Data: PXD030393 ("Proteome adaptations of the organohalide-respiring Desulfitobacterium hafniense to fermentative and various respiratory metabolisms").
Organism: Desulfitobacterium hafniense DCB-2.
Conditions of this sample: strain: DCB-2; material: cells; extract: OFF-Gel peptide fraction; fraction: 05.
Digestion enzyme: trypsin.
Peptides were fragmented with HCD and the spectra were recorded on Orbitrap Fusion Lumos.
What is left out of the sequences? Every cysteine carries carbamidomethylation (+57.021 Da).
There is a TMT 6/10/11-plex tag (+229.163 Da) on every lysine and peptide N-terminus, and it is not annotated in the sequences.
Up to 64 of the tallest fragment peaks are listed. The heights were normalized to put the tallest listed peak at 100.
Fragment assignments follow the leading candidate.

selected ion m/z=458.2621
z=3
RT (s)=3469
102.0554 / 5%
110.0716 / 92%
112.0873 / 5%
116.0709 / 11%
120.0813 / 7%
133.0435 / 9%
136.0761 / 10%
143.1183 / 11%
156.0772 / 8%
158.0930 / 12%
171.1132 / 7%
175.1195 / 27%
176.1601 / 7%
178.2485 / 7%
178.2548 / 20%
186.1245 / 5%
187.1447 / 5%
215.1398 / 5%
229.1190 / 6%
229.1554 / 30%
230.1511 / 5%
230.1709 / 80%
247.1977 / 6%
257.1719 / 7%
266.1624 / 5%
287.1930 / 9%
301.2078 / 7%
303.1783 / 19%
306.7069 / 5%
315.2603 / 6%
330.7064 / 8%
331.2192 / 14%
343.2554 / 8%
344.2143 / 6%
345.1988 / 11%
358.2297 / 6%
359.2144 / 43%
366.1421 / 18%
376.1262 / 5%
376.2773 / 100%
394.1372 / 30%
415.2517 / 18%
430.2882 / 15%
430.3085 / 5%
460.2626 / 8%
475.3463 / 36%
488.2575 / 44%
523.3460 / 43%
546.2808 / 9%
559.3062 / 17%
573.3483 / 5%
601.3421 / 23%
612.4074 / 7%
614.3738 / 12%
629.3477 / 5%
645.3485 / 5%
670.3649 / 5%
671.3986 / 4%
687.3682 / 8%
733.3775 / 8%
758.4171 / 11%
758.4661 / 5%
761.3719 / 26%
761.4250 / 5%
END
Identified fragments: 376.2773 = y1, 475.3463 = y2, 612.4074 = y3, 306.7069 = y3++, 359.2144 = b1, 488.2575 = b2, 601.3421 = b3, 761.3719 = b4, 331.2192 = a1, 460.2626 = a2, 573.3483 = a3, 733.3775 = a4, 102.0554 = immonium E, 110.0716 = immonium H, 133.0435 = immonium C(cam), 230.1709 = tag ion
Peptide: EEICHVK
Posterior probability: 98%
Modified residues: only the fixed ones
Elemental formula: C54[13C]8H103N13[15N]2O17S
Calculated monoisotopic mass: 1371.7586 Da
Matched intensity: 50%
Backbone bonds with an ion: 6 of 6
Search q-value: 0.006
Protein: Sugar fermentation stimulation protein homolog (sfsA, B8FZM2)
Location: 28-34
Precursor neutral mass: 1371.764 Da